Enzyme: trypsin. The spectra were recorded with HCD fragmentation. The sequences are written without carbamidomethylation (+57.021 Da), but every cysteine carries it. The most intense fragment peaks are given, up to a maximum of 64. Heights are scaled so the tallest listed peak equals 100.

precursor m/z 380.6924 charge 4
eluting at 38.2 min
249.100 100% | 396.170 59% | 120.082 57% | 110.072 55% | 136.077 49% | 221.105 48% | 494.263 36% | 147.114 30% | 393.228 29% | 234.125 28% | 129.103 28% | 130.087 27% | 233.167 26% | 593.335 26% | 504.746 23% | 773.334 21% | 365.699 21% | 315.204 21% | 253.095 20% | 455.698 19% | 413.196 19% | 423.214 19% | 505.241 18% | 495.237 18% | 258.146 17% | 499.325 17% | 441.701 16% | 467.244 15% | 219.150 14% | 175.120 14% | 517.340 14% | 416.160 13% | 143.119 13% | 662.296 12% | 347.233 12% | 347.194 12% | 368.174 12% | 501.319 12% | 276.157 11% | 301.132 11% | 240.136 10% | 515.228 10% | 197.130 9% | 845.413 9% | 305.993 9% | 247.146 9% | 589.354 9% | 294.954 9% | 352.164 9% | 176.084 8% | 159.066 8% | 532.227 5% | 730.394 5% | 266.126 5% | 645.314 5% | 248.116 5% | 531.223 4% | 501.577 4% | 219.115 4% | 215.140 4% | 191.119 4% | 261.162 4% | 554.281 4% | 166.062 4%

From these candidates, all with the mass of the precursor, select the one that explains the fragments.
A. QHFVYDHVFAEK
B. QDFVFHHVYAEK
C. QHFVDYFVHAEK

Choice A, QHFVYDHVFAEK. b and y ions matched to peaks: 13 for A, 3 for B and 9 for C.

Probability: 0.99
Assigned peaks:
110.072	immonium H
120.082	immonium F
129.103	y1-H2O
130.087	y1-NH3
136.077	immonium Y
147.114	y1
191.119	int(FA-CO)
219.115	int(FA)
219.150	int(FV-CO)
247.146	int(FV)
248.116	b2-H2O
249.100	b2-NH3
253.095	int(DH)
258.146	y2-H2O
266.126	b2
276.157	y2
347.194	y3
352.164	int(DHV)
365.699	y6^2+
396.170	b3-NH3
413.196	b3
416.160	int(YDH)
423.214	y7^2+
455.698	b7-NH3^2+
494.263	y4
495.237	b4-NH3
504.746	y8^2+
505.241	b8-NH3^2+
515.228	int(VYDH)
554.281	y9^2+
593.335	y5
730.394	y6
773.334	b6-NH3
845.413	y7